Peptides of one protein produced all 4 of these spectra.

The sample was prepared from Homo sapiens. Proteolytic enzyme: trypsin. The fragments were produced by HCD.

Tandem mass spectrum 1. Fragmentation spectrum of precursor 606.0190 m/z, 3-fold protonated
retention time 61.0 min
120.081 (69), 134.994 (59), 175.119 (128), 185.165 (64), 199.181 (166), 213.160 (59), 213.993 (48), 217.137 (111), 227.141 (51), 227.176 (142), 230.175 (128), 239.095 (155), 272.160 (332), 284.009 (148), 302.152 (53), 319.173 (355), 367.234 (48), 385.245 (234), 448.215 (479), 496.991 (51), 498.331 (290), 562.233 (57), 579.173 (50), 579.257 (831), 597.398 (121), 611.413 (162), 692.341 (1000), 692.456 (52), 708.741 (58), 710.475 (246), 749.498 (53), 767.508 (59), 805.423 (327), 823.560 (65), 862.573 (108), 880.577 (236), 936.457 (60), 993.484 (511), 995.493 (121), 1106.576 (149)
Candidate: TGLLIIVLGMILMEGSR
Assignment confidence: very high, 99%
Also possible: nothing close
Assignments:
175.119 → y1
185.165 → int IV-CO
199.181 → int LL-CO
213.160 → int IV
227.176 → int LL
272.160 → b3
302.152 → int LGM
319.173 → y3
367.234 → b4-H2O
385.245 → b4
448.215 → y4
498.331 → b5
562.233 → y5-NH3
579.257 → y5
611.413 → b6
692.341 → y6
710.475 → b7
805.423 → y7
823.560 → b8
862.573 → b9-H2O
880.577 → b9
936.457 → y8
993.484 → y9
1106.576 → y10

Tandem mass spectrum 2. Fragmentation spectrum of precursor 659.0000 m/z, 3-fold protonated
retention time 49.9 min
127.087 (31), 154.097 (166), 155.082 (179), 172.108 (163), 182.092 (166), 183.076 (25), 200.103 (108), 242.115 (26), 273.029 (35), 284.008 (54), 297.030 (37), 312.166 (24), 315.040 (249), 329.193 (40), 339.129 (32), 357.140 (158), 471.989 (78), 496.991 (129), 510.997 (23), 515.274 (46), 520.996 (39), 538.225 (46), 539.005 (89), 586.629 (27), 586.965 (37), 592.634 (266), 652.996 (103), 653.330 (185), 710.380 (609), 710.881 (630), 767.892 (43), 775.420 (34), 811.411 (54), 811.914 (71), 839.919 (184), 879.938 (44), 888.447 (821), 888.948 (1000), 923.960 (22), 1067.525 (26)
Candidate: QAPGSDPVRYEFLWGPR
Assignment confidence: very high, 99%
Also possible: nothing close
Assignments:
127.087 → int PG-CO
155.082 → int PG
172.108 → a2
182.092 → b2-H2O
183.076 → b2-NH3
200.103 → b2
242.115 → int PGS
312.166 → y3-NH3
329.193 → y3
357.140 → int PGSD
515.274 → y4
538.225 → b6-H2O
592.634 → y15 3+
652.996 → p-H2O 3+
653.330 → p-NH3 3+
710.380 → y11 2+
710.881 → y11 2+ 13C
767.892 → y12 2+
775.420 → y6
811.411 → y13 2+
811.914 → y13 2+ 13C
839.919 → y14 2+
879.938 → y15-NH3 2+
888.447 → y15 2+
888.948 → y15 2+ 13C
923.960 → y16 2+
1067.525 → y8

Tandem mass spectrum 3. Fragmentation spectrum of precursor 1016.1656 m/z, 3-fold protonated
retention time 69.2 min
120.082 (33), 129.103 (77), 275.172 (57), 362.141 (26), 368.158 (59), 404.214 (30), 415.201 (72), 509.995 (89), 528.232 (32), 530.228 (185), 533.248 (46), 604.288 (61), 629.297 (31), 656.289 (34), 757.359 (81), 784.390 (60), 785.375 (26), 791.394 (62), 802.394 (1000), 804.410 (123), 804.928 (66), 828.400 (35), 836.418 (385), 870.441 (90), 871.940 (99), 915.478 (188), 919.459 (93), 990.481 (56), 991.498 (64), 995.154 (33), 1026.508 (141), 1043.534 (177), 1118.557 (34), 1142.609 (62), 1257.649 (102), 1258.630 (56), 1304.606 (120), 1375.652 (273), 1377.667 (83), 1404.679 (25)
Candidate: YKAEEGLQAQGEAPGLM(ox)DVQIPTAEEQK
Assignment confidence: very high, 99%
Also possible: nothing close
Assignments:
129.103 → y1-H2O
275.172 → y2
362.141 → int M(ox)DV
404.214 → y3
415.201 → int PGLM(ox)
528.232 → int PTAEE
530.228 → int PGLM(ox)D
533.248 → y4
604.288 → y5
629.297 → int PGLM(ox)DV
656.289 → int PTAEEQ
784.390 → y7-H2O
785.375 → y7-NH3
791.394 → b7
802.394 → y7
836.418 → y15 2+
871.940 → y16 2+
915.478 → y8
919.459 → b8
990.481 → b9
1026.508 → y9-NH3
1043.534 → y9
1118.557 → b10
1142.609 → y10
1257.649 → y11
1304.606 → b12
1375.652 → b13
1377.667 → b26-H2O 2+
1404.679 → y12

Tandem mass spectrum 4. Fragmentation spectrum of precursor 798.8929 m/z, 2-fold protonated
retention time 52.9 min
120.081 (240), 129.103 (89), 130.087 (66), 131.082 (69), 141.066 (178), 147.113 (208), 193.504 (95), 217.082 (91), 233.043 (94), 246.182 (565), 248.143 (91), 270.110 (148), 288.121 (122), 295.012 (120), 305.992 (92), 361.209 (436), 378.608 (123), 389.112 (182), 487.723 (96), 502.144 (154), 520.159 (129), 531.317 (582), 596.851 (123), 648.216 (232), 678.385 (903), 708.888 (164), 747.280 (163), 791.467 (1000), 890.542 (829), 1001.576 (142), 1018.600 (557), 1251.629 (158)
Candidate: ASEC(cam)MQVIFGIDVK
Assignment confidence: very high, 99%
Also possible: nothing close
Assignments:
120.081 → imm(F)
129.103 → y1-H2O
130.087 → y1-NH3
131.082 → a2
141.066 → b2-H2O
147.113 → y1
217.082 → int SE
246.182 → y2
270.110 → b3-H2O
288.121 → b3
361.209 → y3
531.317 → y5
678.385 → y6
791.467 → y7
890.542 → y8
1001.576 → y9-NH3
1018.600 → y9

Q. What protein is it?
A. Melanoma-associated antigen 8 (MAGEA8, P43361).

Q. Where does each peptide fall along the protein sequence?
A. YKAEEGLQAQGEAPGLMDVQIPTAEEQK (10-37), ASECMQVIFGIDVK (157-170), TGLLIIVLGMILMEGSR (202-218), QAPGSDPVRYEFLWGPR (263-279).

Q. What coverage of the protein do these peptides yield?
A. In residues: 76 of 318, or 24%.